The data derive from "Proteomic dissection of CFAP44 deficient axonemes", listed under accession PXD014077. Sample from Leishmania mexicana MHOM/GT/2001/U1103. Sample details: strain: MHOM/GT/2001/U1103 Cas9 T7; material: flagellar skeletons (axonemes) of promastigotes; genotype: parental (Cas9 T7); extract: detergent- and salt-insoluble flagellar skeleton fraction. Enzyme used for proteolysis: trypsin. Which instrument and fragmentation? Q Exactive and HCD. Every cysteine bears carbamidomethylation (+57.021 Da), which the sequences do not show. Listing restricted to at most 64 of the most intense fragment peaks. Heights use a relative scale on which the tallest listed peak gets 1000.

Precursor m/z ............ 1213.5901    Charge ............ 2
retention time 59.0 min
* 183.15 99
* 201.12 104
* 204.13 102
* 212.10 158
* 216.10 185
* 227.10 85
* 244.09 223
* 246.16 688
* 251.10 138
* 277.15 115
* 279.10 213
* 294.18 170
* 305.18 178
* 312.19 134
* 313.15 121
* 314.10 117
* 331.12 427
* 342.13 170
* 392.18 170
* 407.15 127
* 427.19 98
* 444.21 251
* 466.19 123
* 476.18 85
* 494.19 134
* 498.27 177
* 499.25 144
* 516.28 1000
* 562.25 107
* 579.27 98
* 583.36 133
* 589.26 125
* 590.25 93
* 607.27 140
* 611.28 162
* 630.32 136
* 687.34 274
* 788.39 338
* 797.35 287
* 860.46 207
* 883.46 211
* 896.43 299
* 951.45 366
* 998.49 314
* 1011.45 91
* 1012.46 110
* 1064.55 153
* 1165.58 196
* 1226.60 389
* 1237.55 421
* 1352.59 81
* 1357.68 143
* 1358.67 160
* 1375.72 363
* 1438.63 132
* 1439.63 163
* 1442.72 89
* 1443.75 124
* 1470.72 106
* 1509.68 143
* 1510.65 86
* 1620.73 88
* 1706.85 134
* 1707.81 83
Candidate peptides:
  LSQDYLSDEPITLYTGNPNTGK 99%
Modified residues: none
Elemental formula: C106H164N26O39
Theoretical neutral mass: 2425.1649 Da
Precursor mass error: +0.3 ppm
Share of listed intensity explained: 46%
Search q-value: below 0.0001
Source protein: Uncharacterized protein (LMXM_04_0800, E9AK63)
Position in protein: 253-274
Protein's organism: Leishmania mexicana
Neutral mass: 2425.166 Da
Order not fixed by the main ion series: L1-S2, Q3-D4, L6-E9, P10-I11, P18-N19, G21-K22
Peak labels: 201.12 b2; 204.13 y2; 294.18 internal PIT-H2O; 305.18 y3; 312.19 internal PIT; 313.15 internal PNT; 331.12 internal SQD; 342.13 internal DEP; 392.18 internal DYL; 407.15 internal QDY; 444.21 b4; 494.19 internal SQDY; 498.27 y5-H2O; 499.25 y5-NH3; 516.28 y5; 589.26 b5-H2O; 590.25 b5-NH3; 607.27 b5; 630.32 y6; 687.34 y7; 788.39 y8; 951.45 y9; 1064.55 y10; 1165.58 y11; 1375.72 y13